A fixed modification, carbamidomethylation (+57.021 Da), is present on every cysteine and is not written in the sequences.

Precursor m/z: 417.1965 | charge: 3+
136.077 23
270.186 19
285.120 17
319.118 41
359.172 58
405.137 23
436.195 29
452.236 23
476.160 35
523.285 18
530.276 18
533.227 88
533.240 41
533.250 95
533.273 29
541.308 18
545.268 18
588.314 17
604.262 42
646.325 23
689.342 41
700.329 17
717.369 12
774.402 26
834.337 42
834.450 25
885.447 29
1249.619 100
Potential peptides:
#1 CWEKLPECK (confidence 99%)
Elemental formula: C54H84N14O16S2 | Precursor error: +3.6 ppm | Organism: Fasciola hepatica | Precursor neutral mass: 1248.568 Da | Residues the ladder does not order: P6-K9
Fragment matches:
136.077 23 ?
270.186 19 ?
285.120 17 ?
319.118 41 a2
359.172 58 b5++
405.137 23 ?
436.195 29 ?
452.236 23 y7++
476.160 35 b3
523.285 18 ?
530.276 18 ?
533.227 88 ?
533.240 41 y4
533.250 95 ?
533.273 29 ?
541.308 18 ?
545.268 18 y8++
588.314 17 ?
604.262 42 b4
646.325 23 y5
689.342 41 ?
700.329 17 ?
717.369 12 ?
774.402 26 ?
834.337 42 ?
834.450 25 ?
885.447 29 y7-H2O
1249.619 100 ?

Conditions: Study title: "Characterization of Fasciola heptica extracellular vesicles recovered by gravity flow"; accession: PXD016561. This sample is of Fasciola hepatica origin. The study characterises the protein cargo of extracellular vesicles released in vitro by adult Fasciola hepatica and isolated by a gravity flow dialysis method, comparing it with vesicles from differential centrifugation, and tests their immunomodulatory effects on murine dendritic cells. The deposited data are a shotgun proteomics identification of the gravity-flow vesicles. The sample: material: extracellular vesicles from excretory-secretory products; time: adult stage, 5 h culture; extract: gravity flow dialysis isolation. Protease used: trypsin.